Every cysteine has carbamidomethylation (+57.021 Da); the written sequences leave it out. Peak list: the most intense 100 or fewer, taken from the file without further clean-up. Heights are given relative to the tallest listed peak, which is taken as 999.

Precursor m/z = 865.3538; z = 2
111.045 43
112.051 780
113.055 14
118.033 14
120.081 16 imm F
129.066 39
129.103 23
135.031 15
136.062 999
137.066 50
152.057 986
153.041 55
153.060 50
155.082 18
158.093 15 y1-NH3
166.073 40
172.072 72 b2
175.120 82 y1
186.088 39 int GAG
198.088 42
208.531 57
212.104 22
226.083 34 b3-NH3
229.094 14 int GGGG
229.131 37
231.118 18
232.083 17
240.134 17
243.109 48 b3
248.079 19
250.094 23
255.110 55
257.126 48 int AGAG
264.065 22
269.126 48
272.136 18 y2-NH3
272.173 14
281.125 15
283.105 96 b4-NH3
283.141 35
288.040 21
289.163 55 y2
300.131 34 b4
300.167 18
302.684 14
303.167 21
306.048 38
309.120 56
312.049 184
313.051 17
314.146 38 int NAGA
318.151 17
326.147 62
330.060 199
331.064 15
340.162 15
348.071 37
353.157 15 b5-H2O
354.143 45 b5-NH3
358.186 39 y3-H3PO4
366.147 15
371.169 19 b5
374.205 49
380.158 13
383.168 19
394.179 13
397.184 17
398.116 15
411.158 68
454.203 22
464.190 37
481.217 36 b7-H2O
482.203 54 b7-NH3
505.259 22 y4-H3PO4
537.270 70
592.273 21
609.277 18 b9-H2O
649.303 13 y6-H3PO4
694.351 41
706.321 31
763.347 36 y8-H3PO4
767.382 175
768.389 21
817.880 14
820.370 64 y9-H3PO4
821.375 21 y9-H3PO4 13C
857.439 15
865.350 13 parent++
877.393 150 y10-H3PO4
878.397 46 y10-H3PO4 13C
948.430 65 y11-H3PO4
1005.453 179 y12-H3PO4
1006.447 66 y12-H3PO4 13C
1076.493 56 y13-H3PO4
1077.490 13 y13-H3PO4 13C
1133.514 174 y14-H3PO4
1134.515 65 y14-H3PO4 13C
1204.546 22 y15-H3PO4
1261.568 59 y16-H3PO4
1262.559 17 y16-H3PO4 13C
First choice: GNAGAGAGAGAGGGGGSFS[Phospho]NR [85%]; GNAGAGAGAGAGGGGGS[Phospho]FSNR [10%]
Chemical formula: C64H101N26O29P; Calculated mass: 1728.6965 Da; Precursor error: -2.0 ppm; Bonds covered: 6 of 20; Measured neutral mass: 1728.693 Da; Order taken from the database: G1-N2, G6-S19

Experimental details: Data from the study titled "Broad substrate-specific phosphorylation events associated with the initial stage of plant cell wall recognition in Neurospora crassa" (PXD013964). Source species: Neurospora crassa. Experimental condition: strain: FGSC 2489; genotype: wild type; medium: Vogel's salts, pre-grown on 2% sucrose; treatment: no carbon; time: 1 hour; extract: IMAC phosphopeptide enrichment. What were the spectra measured on? Q Exactive.